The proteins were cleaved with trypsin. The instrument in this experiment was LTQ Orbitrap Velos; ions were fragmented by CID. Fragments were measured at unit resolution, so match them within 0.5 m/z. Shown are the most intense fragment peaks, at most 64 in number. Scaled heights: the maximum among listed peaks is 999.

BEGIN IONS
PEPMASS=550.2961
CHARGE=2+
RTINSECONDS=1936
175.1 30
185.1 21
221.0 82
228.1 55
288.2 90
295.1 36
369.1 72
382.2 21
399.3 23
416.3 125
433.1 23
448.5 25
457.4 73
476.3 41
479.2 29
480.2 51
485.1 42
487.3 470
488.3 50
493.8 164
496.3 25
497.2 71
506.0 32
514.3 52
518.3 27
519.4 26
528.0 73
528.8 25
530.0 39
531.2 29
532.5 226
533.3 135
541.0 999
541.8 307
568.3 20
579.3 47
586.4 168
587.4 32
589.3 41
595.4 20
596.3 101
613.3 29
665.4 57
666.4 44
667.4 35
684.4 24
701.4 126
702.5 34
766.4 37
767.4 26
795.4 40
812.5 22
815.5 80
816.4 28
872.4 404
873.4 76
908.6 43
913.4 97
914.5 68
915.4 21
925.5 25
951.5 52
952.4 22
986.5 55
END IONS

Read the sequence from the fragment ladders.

The precursor at m/z 550.2961, charge 2+, has a neutral mass of 1098.578 Da.

y series, read from the C-terminus, beginning at water plus a proton (19.018):
y1 175.1: +156.1 = R
y2 288.2: +113.1 = L/I
y3 416.3: +128.1 = K/Q
y4 487.3: +71.0 = A
y5 586.4: +99.1 = V
y6 701.4: +115.0 = D
y7 815.5: +114.1 = N
y8 872.4: +56.9 = G
y9 986.5: +114.1 = N
Mass difference, last y ion to MH+: 113.1 = L/I

Take a proton (1.007) as the start and read the b series from the N-terminus:
b2 228.1: +227.1 = a mass that would fit A + R, or K/Q + V, or L/I + N
b ion 514.3: +286.2 = an unread stretch
b ion 613.3: +99.0 = V
b ion 812.5: +199.2 = a mass that would fit A + K/Q
b ion 925.5: +113.0 = L/I
Beyond the last b ion, up to the whole peptide (MH+, less water): 156.1 = R

For the matched peptide, INGNDVAQIR, the calculated mass is 1098.578 Da. The steps do not tell L from I or K from Q, so the letters chosen there are not shown by the ladders.

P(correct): 99%
What each peak is: 175.1 = y1+, 288.2 = y2+, 416.3 = y3+, 487.3 = y4+, 586.4 = y5+, 701.4 = y6+, 815.5 = y7+, 872.4 = y8+, 986.5 = y9+, 493.8 = y9++, 228.1 = b2+, 514.3 = b5+, 613.3 = b6+, 812.5 = b8+, 925.5 = b9+, 382.2 = b4-NH3+, 496.3 = b5-H2O+, 497.2 = b5-NH3+, 595.4 = b6-H2O+, 596.3 = b6-NH3+, 795.4 = b8-NH3+, 908.6 = b9-NH3+, 541.0 = p-H2O++, 488.3 = y4+ isotope, 587.4 = y5+ isotope, 702.5 = y6+ isotope, 816.4 = y7+ isotope, 873.4 = y8+ isotope